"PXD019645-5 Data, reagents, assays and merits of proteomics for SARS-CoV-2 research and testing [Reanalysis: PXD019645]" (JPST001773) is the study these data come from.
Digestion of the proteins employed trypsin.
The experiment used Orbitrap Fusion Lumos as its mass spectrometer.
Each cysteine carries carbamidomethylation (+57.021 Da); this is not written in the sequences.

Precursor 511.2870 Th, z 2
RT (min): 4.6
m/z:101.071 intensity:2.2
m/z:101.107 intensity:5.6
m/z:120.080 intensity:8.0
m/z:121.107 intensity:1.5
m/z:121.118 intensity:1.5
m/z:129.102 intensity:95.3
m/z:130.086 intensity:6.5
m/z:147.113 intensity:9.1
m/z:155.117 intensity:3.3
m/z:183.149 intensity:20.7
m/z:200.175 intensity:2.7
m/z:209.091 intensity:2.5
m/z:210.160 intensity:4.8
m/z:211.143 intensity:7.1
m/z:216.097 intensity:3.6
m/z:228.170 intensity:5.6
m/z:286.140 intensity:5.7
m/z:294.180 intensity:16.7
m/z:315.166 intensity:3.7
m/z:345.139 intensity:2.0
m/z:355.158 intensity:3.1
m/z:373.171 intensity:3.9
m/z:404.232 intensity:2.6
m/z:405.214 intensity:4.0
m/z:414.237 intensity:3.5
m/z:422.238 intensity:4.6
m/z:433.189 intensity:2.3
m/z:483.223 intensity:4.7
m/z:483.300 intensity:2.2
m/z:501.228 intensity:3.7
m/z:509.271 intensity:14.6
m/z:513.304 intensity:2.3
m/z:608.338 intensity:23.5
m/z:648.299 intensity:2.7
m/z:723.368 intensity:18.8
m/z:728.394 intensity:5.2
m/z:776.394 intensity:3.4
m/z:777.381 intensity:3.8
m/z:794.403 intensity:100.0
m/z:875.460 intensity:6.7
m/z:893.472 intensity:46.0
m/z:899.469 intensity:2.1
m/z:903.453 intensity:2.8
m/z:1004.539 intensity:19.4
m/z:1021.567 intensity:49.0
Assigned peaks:
* 147.113 = y1
* 294.180 = y2
* 422.238 = y3
* 509.271 = y4
* 608.338 = y5
* 723.368 = y6
* 794.403 = y7
* 893.472 = y8
* 228.170 = b2
* 414.237 = b4
* 513.304 = b5
* 728.394 = b7
* 875.460 = b8
* 129.102 = y1-H2O
* 130.086 = y1-NH3
* 405.214 = y3-NH3
* 776.394 = y7-H2O
* 777.381 = y7-NH3
* 210.160 = b2-H2O
* 211.143 = b2-NH3
* 101.107 = a1
* 200.175 = a2
* 1021.567 = prec
* 216.097 = internal SQ
* 286.140 = internal VAD
* 315.166 = internal VSQ
* 373.171 = internal ADVS
* 101.071 = Imm-Q
* 120.080 = Imm-F
Best match: KVADVSQFK
Posterior probability: 0.99
Could also be: none
Theoretical neutral mass: 1020.5604 Da
Precursor mass error: -0.9 ppm
Intensity explained: 86%
Bond coverage: 8 of 8
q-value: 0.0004